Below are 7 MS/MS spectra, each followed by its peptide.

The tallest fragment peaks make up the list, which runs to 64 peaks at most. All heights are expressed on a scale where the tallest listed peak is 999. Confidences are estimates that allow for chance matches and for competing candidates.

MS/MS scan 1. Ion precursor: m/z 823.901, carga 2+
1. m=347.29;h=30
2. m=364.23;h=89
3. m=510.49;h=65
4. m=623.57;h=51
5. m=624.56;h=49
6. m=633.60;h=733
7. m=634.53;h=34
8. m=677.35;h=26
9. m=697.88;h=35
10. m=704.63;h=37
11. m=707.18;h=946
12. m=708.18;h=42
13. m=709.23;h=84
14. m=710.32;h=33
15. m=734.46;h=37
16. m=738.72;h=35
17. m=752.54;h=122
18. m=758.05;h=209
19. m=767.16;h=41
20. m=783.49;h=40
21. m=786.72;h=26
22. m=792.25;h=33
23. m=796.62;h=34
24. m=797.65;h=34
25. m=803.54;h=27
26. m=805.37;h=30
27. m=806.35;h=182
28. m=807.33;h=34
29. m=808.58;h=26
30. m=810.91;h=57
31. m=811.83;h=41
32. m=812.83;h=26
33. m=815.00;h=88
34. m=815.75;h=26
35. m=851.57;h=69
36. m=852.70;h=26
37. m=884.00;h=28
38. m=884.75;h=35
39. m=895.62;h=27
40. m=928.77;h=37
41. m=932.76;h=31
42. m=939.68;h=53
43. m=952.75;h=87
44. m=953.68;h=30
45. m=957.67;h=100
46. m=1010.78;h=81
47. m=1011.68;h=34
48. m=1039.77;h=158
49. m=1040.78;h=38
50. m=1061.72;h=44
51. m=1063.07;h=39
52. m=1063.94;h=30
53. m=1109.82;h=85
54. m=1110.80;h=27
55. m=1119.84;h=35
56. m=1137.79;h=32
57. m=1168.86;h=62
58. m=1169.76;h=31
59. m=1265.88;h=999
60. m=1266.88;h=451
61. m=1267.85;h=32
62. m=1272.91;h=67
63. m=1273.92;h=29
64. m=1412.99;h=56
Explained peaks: 347.29 (y3+), 510.49 (y4+), 623.57 (y5+), 752.54 (y6+), 851.57 (y7+), 952.75 (y8+), 1039.77 (y9+), 1168.86 (y10+), 1265.88 (y11+), 633.60 (y11++), 1412.99 (y12+), 707.18 (y12++), 796.62 (b7+), 895.62 (b8+), 1137.79 (b10+), 364.23 (b3-H2O+), 1119.84 (b10-H2O+), 1109.82 (a10+), 815.00 (p-H2O++), 852.70 (y7+ 13C), 953.68 (y8+ 13C), 1040.78 (y9+ 13C), 1169.76 (y10+ 13C), 1266.88 (y11+ 13C)
Peptide candidates:
- FSFPESTVELYAEK (high, 99%)
Calculated mass: 1645.7876 Da
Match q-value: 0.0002

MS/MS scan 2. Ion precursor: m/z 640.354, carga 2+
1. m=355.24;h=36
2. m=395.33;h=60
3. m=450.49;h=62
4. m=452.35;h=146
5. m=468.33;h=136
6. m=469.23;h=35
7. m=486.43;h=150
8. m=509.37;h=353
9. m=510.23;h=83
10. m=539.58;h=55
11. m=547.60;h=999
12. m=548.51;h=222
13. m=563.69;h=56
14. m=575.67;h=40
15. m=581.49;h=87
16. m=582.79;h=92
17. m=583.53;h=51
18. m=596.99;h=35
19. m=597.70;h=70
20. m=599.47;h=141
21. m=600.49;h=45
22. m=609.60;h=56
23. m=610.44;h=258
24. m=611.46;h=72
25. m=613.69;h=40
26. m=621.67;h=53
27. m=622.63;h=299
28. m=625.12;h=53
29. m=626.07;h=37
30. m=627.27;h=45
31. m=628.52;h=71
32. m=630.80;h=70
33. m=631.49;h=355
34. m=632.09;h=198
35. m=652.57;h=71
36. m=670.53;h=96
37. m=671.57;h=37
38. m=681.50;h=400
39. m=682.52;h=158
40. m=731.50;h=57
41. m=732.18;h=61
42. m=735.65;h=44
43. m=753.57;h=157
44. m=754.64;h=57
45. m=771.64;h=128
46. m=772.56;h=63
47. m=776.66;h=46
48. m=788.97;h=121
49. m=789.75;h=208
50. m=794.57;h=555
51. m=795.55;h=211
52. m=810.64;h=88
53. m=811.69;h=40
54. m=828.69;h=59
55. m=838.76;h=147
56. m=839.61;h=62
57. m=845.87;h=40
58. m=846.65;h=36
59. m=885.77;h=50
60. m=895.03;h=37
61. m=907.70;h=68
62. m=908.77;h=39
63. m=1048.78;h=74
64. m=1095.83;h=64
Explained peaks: 395.33 (y3+), 452.35 (y4+), 509.37 (y5+), 610.44 (y6+), 681.50 (y7+), 794.57 (y8+), 907.70 (y9+), 1095.83 (y11+), 486.43 (b5+), 599.47 (b6+), 670.53 (b7+), 771.64 (b8+), 828.69 (b9+), 885.77 (b10+), 1048.78 (b11+), 355.24 (b4-H2O+), 468.33 (b5-H2O+), 581.49 (b6-H2O+), 652.57 (b7-H2O+), 753.57 (b8-H2O+), 810.64 (b9-H2O+), 631.49 (p-H2O++), 469.23 (b5-H2O+ 13C), 510.23 (y5+ 13C), 600.49 (b6+ 13C), 611.46 (y6+ 13C), 671.57 (b7+ 13C), 682.52 (y7+ 13C), 754.64 (b8-H2O+ 13C), 772.56 (b8+ 13C), 795.55 (y8+ 13C), 811.69 (b9-H2O+ 13C), 908.77 (y9+ 13C)
Peptide candidates:
- ALSTILATGGYGR (high, 99%)
Calculated mass: 1278.6932 Da
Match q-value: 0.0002

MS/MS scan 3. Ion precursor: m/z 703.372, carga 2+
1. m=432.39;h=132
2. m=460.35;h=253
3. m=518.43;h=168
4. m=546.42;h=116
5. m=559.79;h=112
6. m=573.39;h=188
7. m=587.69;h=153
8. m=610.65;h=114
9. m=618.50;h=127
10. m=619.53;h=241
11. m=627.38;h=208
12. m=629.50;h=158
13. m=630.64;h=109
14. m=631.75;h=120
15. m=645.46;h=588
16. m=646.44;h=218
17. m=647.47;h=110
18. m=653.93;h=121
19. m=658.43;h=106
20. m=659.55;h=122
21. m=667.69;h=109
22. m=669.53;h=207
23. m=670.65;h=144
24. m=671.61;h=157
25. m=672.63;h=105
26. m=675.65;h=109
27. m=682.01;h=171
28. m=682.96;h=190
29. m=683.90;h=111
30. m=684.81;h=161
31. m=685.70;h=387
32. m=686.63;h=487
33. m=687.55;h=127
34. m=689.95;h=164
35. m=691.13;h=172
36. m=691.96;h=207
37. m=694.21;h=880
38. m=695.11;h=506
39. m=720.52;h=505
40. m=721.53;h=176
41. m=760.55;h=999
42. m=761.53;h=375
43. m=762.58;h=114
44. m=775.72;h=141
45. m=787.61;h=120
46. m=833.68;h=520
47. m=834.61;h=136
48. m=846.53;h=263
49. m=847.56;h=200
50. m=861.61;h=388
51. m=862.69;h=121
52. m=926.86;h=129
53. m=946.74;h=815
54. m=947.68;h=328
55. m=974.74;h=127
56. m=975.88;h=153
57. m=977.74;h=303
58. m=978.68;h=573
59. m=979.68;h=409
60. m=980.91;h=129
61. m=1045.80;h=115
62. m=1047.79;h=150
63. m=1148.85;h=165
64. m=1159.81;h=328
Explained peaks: 619.53 (y5+), 720.52 (y6+), 833.68 (y7+), 946.74 (y8+), 1045.80 (y9+), 1159.81 (y10+), 460.35 (b4+), 573.39 (b5+), 686.63 (b6+), 787.61 (b7+), 669.53 (b6-NH3+), 432.39 (a4+), 687.55 (b6+ 13C), 721.53 (y6+ 13C), 834.61 (y7+ 13C), 947.68 (y8+ 13C)
Peptide candidates:
- VM[Oxidation]NVLITSIEDR (high, 99%)
Calculated mass: 1404.7283 Da
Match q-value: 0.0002
Source protein: TOG domain-containing protein (SELMODRAFT_162851, D8TC20)
Organism: Selaginella moellendorffii

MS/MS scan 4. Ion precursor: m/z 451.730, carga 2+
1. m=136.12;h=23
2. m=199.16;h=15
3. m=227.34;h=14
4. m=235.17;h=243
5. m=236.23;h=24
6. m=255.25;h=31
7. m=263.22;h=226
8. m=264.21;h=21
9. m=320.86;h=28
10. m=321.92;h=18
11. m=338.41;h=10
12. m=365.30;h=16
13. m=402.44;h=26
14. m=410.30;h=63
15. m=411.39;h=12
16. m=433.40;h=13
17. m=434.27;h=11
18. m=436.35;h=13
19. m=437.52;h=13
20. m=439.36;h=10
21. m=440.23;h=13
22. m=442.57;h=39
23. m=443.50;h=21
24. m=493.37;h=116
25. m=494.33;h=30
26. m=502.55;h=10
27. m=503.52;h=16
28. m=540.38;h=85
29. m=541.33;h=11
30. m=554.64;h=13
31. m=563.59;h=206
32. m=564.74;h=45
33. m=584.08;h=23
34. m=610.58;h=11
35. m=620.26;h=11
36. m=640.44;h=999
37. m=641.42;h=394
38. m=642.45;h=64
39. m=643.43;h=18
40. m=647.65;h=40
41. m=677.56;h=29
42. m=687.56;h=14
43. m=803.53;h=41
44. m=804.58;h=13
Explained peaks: 436.35 (y3+), 493.37 (y4+), 640.44 (y5+), 320.86 (y5++), 803.53 (y6+), 402.44 (y6++), 263.22 (b2+), 410.30 (b3+), 235.17 (a2+), 136.12 (Imm-Y), 411.39 (b3+ 13C), 494.33 (y4+ 13C), 641.42 (y5+ 13C), 804.58 (y6+ 13C)
Peptide candidates:
- VYFGNFR (high, 99%)
Calculated mass: 901.4446 Da
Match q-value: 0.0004

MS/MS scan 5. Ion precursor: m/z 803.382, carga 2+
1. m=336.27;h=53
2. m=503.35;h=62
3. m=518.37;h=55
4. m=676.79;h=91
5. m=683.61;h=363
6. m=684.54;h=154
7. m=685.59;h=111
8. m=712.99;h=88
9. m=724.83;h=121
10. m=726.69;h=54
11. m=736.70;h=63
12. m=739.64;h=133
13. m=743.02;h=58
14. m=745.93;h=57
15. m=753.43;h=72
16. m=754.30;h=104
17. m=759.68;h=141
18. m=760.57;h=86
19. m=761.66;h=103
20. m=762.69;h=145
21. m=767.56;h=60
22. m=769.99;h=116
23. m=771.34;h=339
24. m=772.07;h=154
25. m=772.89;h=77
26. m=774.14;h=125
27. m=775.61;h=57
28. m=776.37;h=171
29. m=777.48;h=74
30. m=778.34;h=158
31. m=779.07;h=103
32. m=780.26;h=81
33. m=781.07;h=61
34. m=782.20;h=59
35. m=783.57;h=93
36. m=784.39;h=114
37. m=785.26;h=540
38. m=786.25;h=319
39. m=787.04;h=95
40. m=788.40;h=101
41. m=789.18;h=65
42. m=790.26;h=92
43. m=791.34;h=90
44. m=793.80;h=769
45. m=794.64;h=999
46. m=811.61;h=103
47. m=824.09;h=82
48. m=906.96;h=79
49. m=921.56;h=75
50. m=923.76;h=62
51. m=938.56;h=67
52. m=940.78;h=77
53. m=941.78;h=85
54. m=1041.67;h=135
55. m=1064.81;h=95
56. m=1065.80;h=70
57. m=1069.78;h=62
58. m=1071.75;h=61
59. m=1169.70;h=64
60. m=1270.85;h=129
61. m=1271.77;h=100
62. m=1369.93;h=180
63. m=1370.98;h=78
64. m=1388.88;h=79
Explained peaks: 1041.67 (y9+), 1169.70 (y10+), 1270.85 (y11+), 1369.93 (y12+), 754.30 (y13++), 336.27 (b3+), 1071.75 (b9+), 1388.88 (b12+), 518.37 (y5-NH3+), 938.56 (b8-H2O+), 794.64 (p-H2O++)
Peptide candidates:
- VHVTQEDFDM[Oxidation]AVAK (high, 99%)
Calculated mass: 1604.7505 Da
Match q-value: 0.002

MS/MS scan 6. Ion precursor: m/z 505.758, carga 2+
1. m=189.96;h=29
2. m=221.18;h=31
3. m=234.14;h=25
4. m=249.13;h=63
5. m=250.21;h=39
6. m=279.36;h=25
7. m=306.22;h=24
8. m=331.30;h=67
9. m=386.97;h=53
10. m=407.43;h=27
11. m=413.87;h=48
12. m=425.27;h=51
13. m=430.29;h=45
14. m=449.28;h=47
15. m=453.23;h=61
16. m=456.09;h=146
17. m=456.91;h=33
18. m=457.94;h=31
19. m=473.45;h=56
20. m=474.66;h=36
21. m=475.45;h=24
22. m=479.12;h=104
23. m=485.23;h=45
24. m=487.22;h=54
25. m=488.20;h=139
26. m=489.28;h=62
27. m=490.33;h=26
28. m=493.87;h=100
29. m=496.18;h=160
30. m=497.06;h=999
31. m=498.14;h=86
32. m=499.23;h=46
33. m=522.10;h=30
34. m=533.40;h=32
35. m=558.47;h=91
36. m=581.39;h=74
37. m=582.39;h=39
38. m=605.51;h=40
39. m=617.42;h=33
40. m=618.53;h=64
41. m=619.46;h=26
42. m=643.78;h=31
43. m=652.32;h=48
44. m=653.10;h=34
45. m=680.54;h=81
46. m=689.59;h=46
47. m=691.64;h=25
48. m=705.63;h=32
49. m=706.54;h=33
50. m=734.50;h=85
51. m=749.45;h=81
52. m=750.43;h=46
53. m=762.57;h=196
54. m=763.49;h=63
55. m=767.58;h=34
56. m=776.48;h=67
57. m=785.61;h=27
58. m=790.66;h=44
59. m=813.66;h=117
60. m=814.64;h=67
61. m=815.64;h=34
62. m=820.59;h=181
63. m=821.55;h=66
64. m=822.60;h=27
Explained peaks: 331.30 (y3+), 430.29 (y4+), 558.47 (y5+), 762.57 (y7+), 249.13 (b2+), 306.22 (b3+), 453.23 (b4+), 581.39 (b5+), 680.54 (b6+), 767.58 (b7+), 749.45 (b7-H2O+), 221.18 (a2+), 497.06 (p-H2O++), 763.49 (y7+ 13C)
Peptide candidates:
- [Gln->pyro-Glu]-QHGFQVSPK (high, 99%)
Calculated mass: 1009.4981 Da
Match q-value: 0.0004
Source protein: Calcium-transporting ATPase (SELMODRAFT_266601, D8QTC3)
Organism: Selaginella moellendorffii

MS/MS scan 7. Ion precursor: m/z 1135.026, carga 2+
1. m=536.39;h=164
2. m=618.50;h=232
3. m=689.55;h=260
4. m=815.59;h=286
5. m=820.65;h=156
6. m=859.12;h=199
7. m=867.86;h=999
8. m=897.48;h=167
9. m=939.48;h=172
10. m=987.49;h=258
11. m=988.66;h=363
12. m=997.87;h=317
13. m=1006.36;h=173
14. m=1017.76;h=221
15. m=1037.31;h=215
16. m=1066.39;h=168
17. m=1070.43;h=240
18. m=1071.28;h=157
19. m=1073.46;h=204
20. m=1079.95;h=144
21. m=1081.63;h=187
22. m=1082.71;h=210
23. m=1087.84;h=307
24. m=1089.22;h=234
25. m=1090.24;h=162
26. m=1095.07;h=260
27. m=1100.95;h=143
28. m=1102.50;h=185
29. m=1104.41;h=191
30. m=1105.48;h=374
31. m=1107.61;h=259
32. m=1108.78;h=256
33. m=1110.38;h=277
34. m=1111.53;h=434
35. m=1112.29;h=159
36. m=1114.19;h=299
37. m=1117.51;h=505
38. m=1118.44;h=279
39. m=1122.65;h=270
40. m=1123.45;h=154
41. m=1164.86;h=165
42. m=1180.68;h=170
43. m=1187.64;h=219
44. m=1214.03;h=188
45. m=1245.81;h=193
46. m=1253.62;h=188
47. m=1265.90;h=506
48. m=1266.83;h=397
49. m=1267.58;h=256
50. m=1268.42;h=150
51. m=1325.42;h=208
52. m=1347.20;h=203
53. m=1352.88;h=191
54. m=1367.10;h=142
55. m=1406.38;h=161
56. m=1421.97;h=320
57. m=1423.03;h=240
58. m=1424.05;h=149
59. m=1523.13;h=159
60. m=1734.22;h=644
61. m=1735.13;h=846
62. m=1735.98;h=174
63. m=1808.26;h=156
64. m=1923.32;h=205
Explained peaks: 618.50 (y6+), 689.55 (y7+), 1017.76 (y10+), 1164.86 (y11+), 1265.90 (y12+), 1421.97 (y14+), 1523.13 (y15+), 1734.22 (y17+), 867.86 (y17++), 997.87 (y19++), 536.39 (b4+), 1105.48 (b10+), 1808.26 (b17+), 988.66 (y19-H2O++), 987.49 (b9-NH3+), 1087.84 (b10-H2O+), 820.65 (a7+), 1266.83 (y12+ 13C), 1423.03 (y14+ 13C), 1735.13 (y17+ 13C)
Peptide candidates:
- FQMEPNTGVTFNDVAGVDEAK (high, 99%)
Calculated mass: 2268.0369 Da
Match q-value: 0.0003

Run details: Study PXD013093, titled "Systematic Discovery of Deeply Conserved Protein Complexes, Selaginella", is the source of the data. The material is from Selaginella moellendorffii. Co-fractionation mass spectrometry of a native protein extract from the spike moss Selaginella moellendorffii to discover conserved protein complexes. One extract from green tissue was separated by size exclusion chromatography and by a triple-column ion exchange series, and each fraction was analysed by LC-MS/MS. The digest was prepared with trypsin. The mass spectrometer was Orbitrap Fusion Lumos. Fragments were measured at unit resolution, so match them within 0.5 m/z.